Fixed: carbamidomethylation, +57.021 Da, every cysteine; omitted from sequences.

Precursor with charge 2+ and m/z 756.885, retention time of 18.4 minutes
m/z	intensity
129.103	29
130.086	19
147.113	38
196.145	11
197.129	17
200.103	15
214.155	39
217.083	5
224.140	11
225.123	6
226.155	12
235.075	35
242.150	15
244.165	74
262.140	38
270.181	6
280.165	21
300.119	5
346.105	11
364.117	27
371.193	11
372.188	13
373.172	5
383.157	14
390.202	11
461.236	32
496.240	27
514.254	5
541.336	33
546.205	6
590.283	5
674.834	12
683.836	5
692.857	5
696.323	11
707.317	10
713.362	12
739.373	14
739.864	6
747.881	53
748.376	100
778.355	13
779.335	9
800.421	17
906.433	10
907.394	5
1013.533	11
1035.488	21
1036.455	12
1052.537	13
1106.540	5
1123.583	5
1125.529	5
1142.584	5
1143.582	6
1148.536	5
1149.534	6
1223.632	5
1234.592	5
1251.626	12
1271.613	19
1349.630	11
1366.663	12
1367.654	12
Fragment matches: 147.113 is y(1), 262.140 is y(2), 390.202 is y(3), 461.236 is y(4), 590.283 is y(5), 800.421 is y(7), 1013.533 is y(9), 1142.584 is y(10), 1271.613 is y(11), 692.857 is y(12)^2, 242.150 is b(2), 371.193 is b(3), 713.362 is b(6), 1052.537 is b(9), 1123.583 is b(10), 1251.626 is b(11), 1366.663 is b(12), 683.836 is b(12)^2, 129.103 is y(1)-H2O, 130.086 is y(1)-NH3, 372.188 is y(3)-H2O, 373.172 is y(3)-NH3, 224.140 is b(2)-H2O, 225.123 is b(2)-NH3, 696.323 is b(6)-NH3, 1106.540 is b(10)-NH3, 1234.592 is b(11)-NH3, 1349.630 is b(12)-NH3, 674.834 is b(12)-H2O^2, 214.155 is a(2), 1223.632 is a(11), 747.881 is prec-H2O^2, 748.376 is prec-NH3^2, 200.103 is int. AQ, 1143.582 is y(10) iso1
Best match: QLEEGRPLEAQDK - high
Mods: none; Molecular formula: C63H105N19O24; Share of listed intensity explained: 58%; Backbone bonds with an ion: 10 of 12; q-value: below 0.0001; Source protein: Conserved domain protein (MXAN_1732, Q1DBJ1); Species: Myxococcus xanthus; Measured neutral mass: 1511.755 Da; Order not fixed by the main ion series: G5-R6, P7-L8
Probably mixed in: M(+15.99)SELEQACSAGNAK (2+), giving 235.075 is b(2), 364.117 is b(3), 707.317 is y(7), 778.355 is y(8), 1148.536 is y(11)

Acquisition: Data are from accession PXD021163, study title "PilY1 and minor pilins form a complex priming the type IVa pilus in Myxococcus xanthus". Sampled organism(s): Myxococcus xanthus DK 1622. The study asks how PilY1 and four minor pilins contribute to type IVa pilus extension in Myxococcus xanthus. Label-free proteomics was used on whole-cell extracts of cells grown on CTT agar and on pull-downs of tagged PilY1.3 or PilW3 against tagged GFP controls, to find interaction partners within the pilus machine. Sample details: strain: DK1622 derivative. The enzyme used for digestion was trypsin. Measured on Q Exactive.